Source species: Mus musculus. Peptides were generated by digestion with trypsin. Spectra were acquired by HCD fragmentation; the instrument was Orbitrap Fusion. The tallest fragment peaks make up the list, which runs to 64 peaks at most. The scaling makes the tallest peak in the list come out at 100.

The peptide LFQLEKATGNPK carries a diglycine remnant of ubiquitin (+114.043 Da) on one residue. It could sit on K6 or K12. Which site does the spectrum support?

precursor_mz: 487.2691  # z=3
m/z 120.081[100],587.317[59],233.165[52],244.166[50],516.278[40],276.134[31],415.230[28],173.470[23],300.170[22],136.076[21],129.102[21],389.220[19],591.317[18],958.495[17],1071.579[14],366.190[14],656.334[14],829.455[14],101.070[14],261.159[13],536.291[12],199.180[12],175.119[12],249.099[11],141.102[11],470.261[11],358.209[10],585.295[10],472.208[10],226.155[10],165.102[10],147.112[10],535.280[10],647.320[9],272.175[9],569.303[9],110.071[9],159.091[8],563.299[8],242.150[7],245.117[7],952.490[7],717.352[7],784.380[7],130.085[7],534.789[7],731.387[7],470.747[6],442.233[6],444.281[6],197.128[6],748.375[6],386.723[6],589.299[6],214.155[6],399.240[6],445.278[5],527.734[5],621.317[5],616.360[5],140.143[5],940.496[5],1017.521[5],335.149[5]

So it is K6: LFQLEK(+114.04)ATGNPK. Evidence: y2 at 244.166, y5 at 516.278 and y6 at 587.317. Fits K6. Does not fit K12.

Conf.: confident, 99%
Fragment matches: {"y1": 147.11, "y2": 244.17, "y3": 358.21, "y4": 415.23, "y5": 516.28, "y6": 587.32, "y7": 829.46, "y8": 958.50, "y9": 1071.58, "y9++": 536.29, "b2": 261.16, "b3": 389.22, "y1-H2O": 129.10, "y1-NH3": 130.09, "y2-H2O": 226.16, "y6-H2O": 569.30, "y8-H2O": 940.50, "y8-H2O++": 470.75, "y10-H2O++": 591.32, "a2": 233.17, "internal QL-CO": 214.16, "internal QL": 242.15, "internal FQ": 276.13, "imm. Q": 101.07, "imm. F": 120.08}